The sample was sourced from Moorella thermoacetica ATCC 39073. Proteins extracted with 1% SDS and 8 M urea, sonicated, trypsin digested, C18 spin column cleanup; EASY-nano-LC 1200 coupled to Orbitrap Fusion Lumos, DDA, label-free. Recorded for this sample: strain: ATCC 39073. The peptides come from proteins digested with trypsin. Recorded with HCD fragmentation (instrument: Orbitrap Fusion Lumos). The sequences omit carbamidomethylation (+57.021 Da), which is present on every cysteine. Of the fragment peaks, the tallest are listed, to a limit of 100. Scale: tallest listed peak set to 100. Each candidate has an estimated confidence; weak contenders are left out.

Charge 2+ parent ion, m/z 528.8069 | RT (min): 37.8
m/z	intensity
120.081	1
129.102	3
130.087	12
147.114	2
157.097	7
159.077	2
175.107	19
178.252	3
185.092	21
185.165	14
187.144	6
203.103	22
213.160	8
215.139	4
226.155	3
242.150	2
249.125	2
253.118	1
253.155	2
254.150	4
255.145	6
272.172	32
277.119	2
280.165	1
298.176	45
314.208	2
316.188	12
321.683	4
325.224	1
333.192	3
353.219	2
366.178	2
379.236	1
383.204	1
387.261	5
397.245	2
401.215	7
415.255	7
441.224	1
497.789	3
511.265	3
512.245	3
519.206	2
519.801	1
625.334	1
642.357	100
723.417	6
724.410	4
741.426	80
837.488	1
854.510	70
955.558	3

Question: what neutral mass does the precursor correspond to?
With 1.00728 as the proton mass, (m/z − 1.00728) × 2 = 1055.599 Da.

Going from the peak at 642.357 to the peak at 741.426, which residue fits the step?
Observed difference: 99.069. Matching residue: valine (V). Residue mass: 99.068.

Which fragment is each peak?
{"y2 +PR": 272.172, "y3 +E": 401.215, "y5 +IQ": 642.357, "y5²⁺": 321.683, "y6 +V": 741.426, "y7 +L": 854.510, "y8 +T": 955.558, "b2 +TT": 203.103, "b3 +L": 316.188, "b4 +V": 415.255, "y2-NH3": 255.145, "y3-H2O": 383.204, "y4-H2O": 511.265, "y4-NH3": 512.245, "y5-NH3": 625.334, "y6-H2O": 723.417, "y7-NH3": 837.488, "b2-H2O": 185.092, "b3-H2O": 298.176, "b4-H2O": 397.245, "a2": 175.107, "a4": 387.261, "precursor-H2O²⁺": 519.801, "internal LV-CO": 185.165, "internal TL-CO": 187.144, "internal LV": 213.160, "internal TL": 215.139, "internal IQ": 242.150, "internal TLV": 314.208}

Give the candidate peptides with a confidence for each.
TTLVIQEPR (confidence 99%)

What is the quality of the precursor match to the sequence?
The calculated value is m/z 528.8060, and the resulting error is +1.6 ppm.

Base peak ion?
The identity of the m/z 642.357 peak is y5: the last 5 residues (IQEPR), charge 1+.